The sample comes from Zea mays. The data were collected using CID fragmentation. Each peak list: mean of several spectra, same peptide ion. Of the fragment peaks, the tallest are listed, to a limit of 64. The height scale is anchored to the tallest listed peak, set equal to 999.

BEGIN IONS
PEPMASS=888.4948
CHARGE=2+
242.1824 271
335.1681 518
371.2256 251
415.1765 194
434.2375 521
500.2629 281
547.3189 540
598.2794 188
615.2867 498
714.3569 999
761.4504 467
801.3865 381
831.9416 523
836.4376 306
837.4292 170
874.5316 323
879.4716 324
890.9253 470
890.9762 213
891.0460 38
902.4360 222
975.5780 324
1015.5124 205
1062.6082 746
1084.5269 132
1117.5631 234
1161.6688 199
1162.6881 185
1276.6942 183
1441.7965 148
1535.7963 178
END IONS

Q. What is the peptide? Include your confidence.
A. LKEEDVSTLTILVMGK 99%

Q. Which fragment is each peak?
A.
ion	m/z
b(2)	242.1824
y(3)	335.1681
b(3)	371.2256
y(4)	434.2375
b(4)	500.2629
y(5)	547.3189
b(5)	615.2867
b(6)	714.3569
y(7)	761.4504
b(7)	801.3865
y(15)(2+)	831.9416
y(8)	874.5316
precursor-H2O(2+)	879.4716
b(8)	902.4360
y(9)	975.5780
b(9)	1015.5124
y(10)	1062.6082
y(11)	1161.6688
y(11) 13C	1162.6881
y(12)	1276.6942
b(13)	1441.7965

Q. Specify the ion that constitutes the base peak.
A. You are looking at b(6) at m/z 714.3569, which corresponds to the first 6 residues (LKEEDV), charge 1+.